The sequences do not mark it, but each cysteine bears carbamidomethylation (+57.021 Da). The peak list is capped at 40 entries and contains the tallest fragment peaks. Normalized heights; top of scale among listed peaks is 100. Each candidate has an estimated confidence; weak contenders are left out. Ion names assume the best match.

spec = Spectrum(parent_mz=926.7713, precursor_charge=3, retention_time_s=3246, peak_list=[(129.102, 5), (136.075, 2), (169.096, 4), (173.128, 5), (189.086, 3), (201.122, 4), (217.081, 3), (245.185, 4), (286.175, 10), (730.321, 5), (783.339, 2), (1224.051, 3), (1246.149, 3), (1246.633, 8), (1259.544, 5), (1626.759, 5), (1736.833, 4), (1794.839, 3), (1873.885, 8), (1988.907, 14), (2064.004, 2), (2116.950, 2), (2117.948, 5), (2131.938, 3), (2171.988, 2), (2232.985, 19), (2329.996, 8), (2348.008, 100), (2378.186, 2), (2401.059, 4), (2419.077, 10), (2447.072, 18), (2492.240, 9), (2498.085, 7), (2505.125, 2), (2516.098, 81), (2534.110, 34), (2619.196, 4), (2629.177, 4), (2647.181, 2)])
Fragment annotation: 2348.008 -> b20; 2516.098 -> b22-H2O; 2534.110 -> b22; 2232.985 -> b19; 2447.072 -> b21; 1988.907 -> b17; 2419.077 -> a21; 286.175 -> int VSV; 2329.996 -> b20-H2O; 1873.885 -> b16; 2117.948 -> b18; 173.128 -> int SL-CO; 2629.177 -> b23-H2O; 201.122 -> int SL; 245.185 -> y2; 1736.833 -> b15; 2619.196 -> a23; 217.081 -> b2; 1224.051 -> b21^2; 189.086 -> a2; 2647.181 -> b23
Best candidate: SEENFDGNRVFRVSVHDEDDVSLI - high
Modified residues: none; Theoretical neutral mass: 2777.2893 Da; Precursor mass error: +1.0 ppm; Intensity explained: 82%; Protein match: Carboxypeptidase B (Cpb1, B2RS76); Species: Mus musculus

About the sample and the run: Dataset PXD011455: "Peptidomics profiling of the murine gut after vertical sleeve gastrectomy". Material from Mus musculus was analysed. The study asks whether raised plasma GLP-1 and PYY after bariatric surgery come from changes in gut hormone production. Peptides were profiled in stomach, intestinal regions and pancreas of mice after vertical sleeve gastrectomy or sham surgery. Tissue homogenised in 6M guanidine HCl, proteins precipitated with 80% acetonitrile, HLB micro-elution SPE, reduction and alkylation; nano and normal flow LC-MS/MS on Ultimate 3000 with Q Exactive Plus, data-dependent acquisition, intact peptide search. Conditions of this sample: extract: 80% acetonitrile supernatant, HLB solid phase extraction, reduced and alkylated peptides. Was there a digestion step? No, the peptides were measured without protease treatment.